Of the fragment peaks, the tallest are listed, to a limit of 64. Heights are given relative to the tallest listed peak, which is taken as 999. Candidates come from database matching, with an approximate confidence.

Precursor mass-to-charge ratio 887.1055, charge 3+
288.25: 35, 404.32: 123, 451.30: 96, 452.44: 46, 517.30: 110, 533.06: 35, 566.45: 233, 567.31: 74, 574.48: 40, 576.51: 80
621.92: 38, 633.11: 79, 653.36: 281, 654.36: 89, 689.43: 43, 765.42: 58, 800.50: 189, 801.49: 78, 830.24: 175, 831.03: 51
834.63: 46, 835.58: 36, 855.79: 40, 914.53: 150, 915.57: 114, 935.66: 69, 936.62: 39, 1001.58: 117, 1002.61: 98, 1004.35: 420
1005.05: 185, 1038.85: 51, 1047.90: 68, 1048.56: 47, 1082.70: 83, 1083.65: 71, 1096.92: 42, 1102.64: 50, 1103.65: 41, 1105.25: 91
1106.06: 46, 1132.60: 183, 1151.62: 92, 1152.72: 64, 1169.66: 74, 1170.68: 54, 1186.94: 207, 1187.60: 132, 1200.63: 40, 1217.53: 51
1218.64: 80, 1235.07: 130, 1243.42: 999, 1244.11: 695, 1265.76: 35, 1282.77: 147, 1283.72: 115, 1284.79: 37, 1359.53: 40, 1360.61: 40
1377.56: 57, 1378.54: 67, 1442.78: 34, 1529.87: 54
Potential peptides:
#1 [iTRAQ8plex]-VLGPYTFSIC[Carbamidomethyl]DTSNFSDYIR: near certain
Mods: an iTRAQ 8-plex tag on the N-terminus and carbamidomethylation on C10
Bonds covered: 18 of 19
Protein match: Ubiquitin-like modifier-activating enzyme 1 (Uba1, Q5U300)
Protein positions: 269-288
Observed mass: 2658.295 Da
Fragment ions: 1243.42 -> b19 2+, 1004.35 -> b15 2+, 653.36 -> y5, 566.45 -> y4, 1186.94 -> b18 2+, 800.50 -> y6, 830.24 -> b12 2+, 914.53 -> y7, 1282.77 -> b9, 404.32 -> b1, 1001.58 -> y8, 1283.72 -> b9 isotope, 517.30 -> b2, 451.30 -> y3, 1151.62 -> b8-H2O, 1105.25 -> b17 2+, 654.36 -> y5 isotope, 1082.70 -> b7, 801.49 -> y6 isotope, 567.31 -> y4 isotope, 1169.66 -> b8, 1083.65 -> b7 isotope, 935.66 -> b6, 1152.72 -> b8-H2O isotope, 1377.56 -> y11, 1170.68 -> b8 isotope, 1217.53 -> y10, 1102.64 -> y9, 834.63 -> b5, 689.43 -> y11 2+, 1103.65 -> y9 isotope, 574.48 -> b3, 936.62 -> b6 isotope, 288.25 -> y2, 1442.78 -> b10

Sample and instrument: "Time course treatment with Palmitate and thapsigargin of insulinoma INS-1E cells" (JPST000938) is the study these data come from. The sample was prepared from Rattus rattus. Sample conditions: material: INS-1E insulinoma cells; strain: INS-1E. The sample was digested using trypsin. Recorded with CID fragmentation (instrument: LTQ Orbitrap Velos). Expect fragment mass errors of up to 0.5 m/z.